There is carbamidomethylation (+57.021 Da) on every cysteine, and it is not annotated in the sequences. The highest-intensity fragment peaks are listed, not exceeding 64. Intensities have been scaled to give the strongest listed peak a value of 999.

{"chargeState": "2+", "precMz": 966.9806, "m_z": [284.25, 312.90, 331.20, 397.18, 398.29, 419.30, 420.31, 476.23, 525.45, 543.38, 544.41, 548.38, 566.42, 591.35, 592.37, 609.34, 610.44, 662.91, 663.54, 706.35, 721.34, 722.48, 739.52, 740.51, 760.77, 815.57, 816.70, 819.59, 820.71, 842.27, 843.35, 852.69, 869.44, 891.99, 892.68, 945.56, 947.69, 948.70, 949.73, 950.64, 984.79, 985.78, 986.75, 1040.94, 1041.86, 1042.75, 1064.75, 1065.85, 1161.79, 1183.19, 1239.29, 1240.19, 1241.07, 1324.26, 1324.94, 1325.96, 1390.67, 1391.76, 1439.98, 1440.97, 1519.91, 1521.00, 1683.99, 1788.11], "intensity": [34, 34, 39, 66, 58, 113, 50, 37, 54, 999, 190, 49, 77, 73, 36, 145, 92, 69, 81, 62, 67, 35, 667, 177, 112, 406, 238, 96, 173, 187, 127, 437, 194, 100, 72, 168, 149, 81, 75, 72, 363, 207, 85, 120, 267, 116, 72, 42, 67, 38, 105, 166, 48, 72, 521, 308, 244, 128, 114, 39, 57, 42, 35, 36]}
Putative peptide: (carb)-WTYDPYVPEPVPWLK 0.90
Calculated mass: 1931.9458 Da; Mass error: +0.4 ppm; Share of listed intensity explained: 53%; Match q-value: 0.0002; Source protein: Pre-rRNA-processing protein TSR1 homolog (TSR1, Q2NL82); Protein positions: 777-791; Order taken from the database: V7-E9, P10-V11, P12-K15
Explained peaks: 543.38 y4, 739.52 y6, 1064.75 y9, 1324.94 y11, 662.91 y11(2+), 1439.98 y12, 852.69 y14(2+), 331.20 b2, 609.34 b4, 706.35 b5, 869.44 b6, 1390.67 b11, 525.45 y4-18, 947.69 y8-18, 476.23 b3-18, 591.35 b4-18, 544.41 y4 M+1, 592.37 b4-18 M+1, 740.51 y6 M+1, 948.70 y8-18 M+1, 1065.85 y9 M+1, 1325.96 y11 M+1, 1391.76 b11 M+1, 1440.97 y12 M+1

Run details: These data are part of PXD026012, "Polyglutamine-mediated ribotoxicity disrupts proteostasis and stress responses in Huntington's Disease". Species listed for the study: Homo sapiens and Mus musculus. Polysome or detergent-resistant aggregate proteins precipitated with methanol-chloroform, reduced, alkylated and trypsin digested in urea. Peptides were separated by nanoLC on a C18 EASY-Spray column and analysed by data-dependent MS/MS on a Q Exactive Plus or Orbitrap Elite. Sample conditions: method: CID, ion trap MS/MS peak list (MaxQuant). Protein cleavage by trypsin. The fragment scans are low resolution (about ±0.5 m/z).